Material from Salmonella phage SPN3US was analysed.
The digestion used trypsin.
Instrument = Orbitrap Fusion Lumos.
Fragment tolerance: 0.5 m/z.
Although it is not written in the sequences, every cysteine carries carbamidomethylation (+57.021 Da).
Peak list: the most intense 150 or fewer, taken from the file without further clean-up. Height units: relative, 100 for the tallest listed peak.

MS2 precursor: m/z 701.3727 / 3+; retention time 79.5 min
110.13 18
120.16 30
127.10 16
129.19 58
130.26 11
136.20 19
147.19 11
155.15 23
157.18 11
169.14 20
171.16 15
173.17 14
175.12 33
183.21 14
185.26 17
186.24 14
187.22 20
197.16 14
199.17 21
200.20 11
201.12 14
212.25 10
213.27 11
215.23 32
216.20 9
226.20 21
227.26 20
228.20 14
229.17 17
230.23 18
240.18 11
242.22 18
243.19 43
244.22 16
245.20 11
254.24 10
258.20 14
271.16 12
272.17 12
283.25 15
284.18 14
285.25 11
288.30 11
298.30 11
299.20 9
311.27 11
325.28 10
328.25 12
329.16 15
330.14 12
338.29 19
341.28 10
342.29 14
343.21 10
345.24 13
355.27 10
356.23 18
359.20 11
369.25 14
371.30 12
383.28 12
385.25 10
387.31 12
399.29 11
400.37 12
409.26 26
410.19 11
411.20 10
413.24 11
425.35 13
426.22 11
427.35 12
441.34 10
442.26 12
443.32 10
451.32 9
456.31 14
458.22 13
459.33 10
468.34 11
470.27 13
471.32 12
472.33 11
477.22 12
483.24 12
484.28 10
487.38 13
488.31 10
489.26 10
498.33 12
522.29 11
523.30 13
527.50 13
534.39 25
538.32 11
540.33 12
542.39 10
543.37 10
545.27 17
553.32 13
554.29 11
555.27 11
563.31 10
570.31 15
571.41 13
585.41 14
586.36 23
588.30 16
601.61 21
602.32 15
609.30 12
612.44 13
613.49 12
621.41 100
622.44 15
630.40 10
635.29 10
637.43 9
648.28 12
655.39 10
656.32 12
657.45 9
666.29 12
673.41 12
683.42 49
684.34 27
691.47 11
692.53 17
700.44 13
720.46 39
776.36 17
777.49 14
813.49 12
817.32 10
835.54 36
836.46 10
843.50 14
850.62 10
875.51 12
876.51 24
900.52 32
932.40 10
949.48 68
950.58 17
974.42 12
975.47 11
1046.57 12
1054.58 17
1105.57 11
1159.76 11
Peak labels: 175.12 is y1, 288.30 is y2, 387.31 is y3, 534.39 is y4, 621.41 is y5, 720.46 is y6, 835.54 is y7, 949.48 is y8, 1105.57 is y10, 630.40 is y12++, 242.22 is b2, 341.28 is b3, 456.31 is b4, 570.31 is b5, 683.42 is b6, 843.50 is b7, 900.52 is b8, 1054.58 is b10, 157.18 is y1-H2O, 369.25 is y3-H2O, 553.32 is y10++ or b5-NH3, 120.16 is imm(F), 622.44 is y5 M+1, 684.34 is b6 M+1, 836.46 is y7 M+1, 950.58 is y8 M+1
Likeliest peptide: LKVDNLCGPGVNDVSFVLR
Confidence: 0.99
Precursor error: -1.3 ppm
Share of listed intensity explained: 27%
Cleavages seen: 17 of 18
Order taken from the database: L1-K2